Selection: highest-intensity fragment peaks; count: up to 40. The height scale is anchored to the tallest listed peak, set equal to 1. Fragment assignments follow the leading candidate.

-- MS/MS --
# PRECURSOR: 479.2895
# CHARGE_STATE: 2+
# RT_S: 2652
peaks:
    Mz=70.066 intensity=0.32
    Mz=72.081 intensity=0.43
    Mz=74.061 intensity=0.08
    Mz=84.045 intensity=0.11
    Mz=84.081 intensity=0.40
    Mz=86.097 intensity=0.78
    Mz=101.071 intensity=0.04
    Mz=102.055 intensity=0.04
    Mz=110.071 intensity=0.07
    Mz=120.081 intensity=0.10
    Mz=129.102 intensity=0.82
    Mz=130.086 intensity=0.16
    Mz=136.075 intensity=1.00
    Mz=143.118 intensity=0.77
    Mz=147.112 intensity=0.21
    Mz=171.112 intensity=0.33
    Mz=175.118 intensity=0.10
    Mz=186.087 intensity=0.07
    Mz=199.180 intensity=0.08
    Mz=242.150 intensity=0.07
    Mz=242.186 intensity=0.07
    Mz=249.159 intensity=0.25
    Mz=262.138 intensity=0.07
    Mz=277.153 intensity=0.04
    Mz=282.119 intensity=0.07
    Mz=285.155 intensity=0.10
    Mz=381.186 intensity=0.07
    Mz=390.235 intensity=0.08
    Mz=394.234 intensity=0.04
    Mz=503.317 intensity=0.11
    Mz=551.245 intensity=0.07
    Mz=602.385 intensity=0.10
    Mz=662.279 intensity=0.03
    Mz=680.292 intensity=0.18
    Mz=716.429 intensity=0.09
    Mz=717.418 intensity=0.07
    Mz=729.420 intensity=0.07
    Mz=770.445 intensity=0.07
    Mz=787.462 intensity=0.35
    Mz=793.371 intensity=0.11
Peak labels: 147.112: y1 | 262.138: y2 | 390.235: y3 | 503.317: y4 | 602.385: y5 | 716.429: y6 | 787.462: y7 | 394.234: y7²⁺ | 171.112: b2 | 242.150: b3 | 129.102: y1-H2O | 130.086: y1-NH3 | 770.445: y7-NH3 | 143.118: a2 | 186.087: int(AN) | 242.186: int(LK) | 285.155: int(VAN) | 72.081: immonium V | 84.081: immonium K-NH3 | 86.097: immonium L/I
Possible sequences: {"AVANVLKDK": 0.99}
Elemental formula: C42H76N12O13
Calculated mass: 956.5655 Da
Precursor mass error: -1.1 ppm
Backbone bonds with an ion: 7 of 8
Organism: Saccharomyces cerevisiae
Measured neutral mass: 956.564 Da

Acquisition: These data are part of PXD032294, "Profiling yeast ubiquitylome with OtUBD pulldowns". The analysed material came from Saccharomyces cerevisiae. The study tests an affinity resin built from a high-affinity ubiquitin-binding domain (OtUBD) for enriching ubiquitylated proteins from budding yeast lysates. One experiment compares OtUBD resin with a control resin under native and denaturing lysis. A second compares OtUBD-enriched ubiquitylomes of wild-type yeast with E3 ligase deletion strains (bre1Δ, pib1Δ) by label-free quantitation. The proteins underwent trypsin digestion. What were the spectra measured on? Q Exactive.